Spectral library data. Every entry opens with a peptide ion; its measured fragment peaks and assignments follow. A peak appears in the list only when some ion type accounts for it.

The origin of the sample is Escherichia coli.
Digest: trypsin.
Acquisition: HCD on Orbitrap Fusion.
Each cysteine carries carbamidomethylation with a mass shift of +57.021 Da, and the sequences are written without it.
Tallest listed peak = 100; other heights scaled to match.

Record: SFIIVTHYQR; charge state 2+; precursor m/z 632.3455
136.075 (100) "imm. Y"
175.119 (23) "y1"
207.112 (51) "a2"
235.107 (66) "b2"
348.191 (67) "b3"
466.239 (21) "y3"
603.299 (20) "y4"
704.347 (47) "y5"
803.412 (86) "y6"
916.495 (60) "y7"
Estimated confidence: high

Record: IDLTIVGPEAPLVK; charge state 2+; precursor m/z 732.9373
147.112 (9) "y1"
187.144 (18) "internal-LT-CO"
197.128 (17) "internal-LT-H2O"
201.123 (13) "a2"
211.144 (7) "internal-PL"
215.139 (27) "internal-LT"
229.118 (45) "b2"
246.181 (8) "y2"
298.139 (9) "internal-PEA"
310.212 (26) "internal-PLV"
312.155 (33) "internal-DLT-H2O"
314.207 (8) "a3"
330.166 (20) "internal-DLT"
342.202 (25) "b3"
355.161 (8) "internal-GPEA"
425.239 (100) "b4-H2O"
443.250 (49) "b4"
456.318 (71) "y4"
527.355 (18) "y5"
538.323 (18) "b5-H2O"
556.334 (8) "b5"
753.450 (35) "y7"
810.471 (96) "y8"
909.538 (76) "y9"
1022.622 (20) "y10"
1123.668 (11) "y11"
Estimated confidence: high

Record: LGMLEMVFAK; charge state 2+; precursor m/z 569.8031
120.081 (12) "imm. F"
129.102 (10) "y1-H2O"
130.086 (7) "y1-NH3"
143.118 (16) "a2"
147.112 (20) "y1"
161.074 (6) "internal-GM-CO"
171.113 (41) "b2"
189.069 (6) "internal-GM"
217.137 (35) "internal-ML-CO"
218.150 (24) "y2"
243.134 (10) "internal-LE"
245.131 (15) "internal-ML"
261.090 (5) "internal-EM"
302.153 (55) "b3"
360.158 (7) "internal-EMV"
365.218 (51) "y3"
374.174 (10) "internal-MLE"
431.195 (7) "internal-GMLE"
464.286 (21) "y4"
595.326 (38) "y5"
724.369 (100) "y6"
837.453 (85) "y7"
968.492 (26) "y8"
1025.513 (69) "y9"
Estimated confidence: high

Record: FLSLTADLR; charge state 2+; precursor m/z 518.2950
120.081 (64) "imm. F"
173.128 (7) "internal-LS-CO"
175.119 (6) "y1"
201.123 (6) "internal-LS"
215.138 (1) "internal-LT"
233.164 (100) "a2"
261.159 (33) "b2"
288.119 (1) "internal-TAD"
288.203 (40) "y2"
330.181 (10) "b3-H2O"
336.192 (5) "y6-NH3 2+"
348.191 (11) "b3"
379.213 (5) "y7-H2O 2+"
403.229 (3) "y3"
443.263 (2) "b4-H2O"
474.266 (7) "y4"
575.314 (30) "y5"
688.398 (12) "y6"
757.418 (4) "y7-H2O"
775.429 (87) "y7"
888.511 (5) "y8"
Estimated confidence: high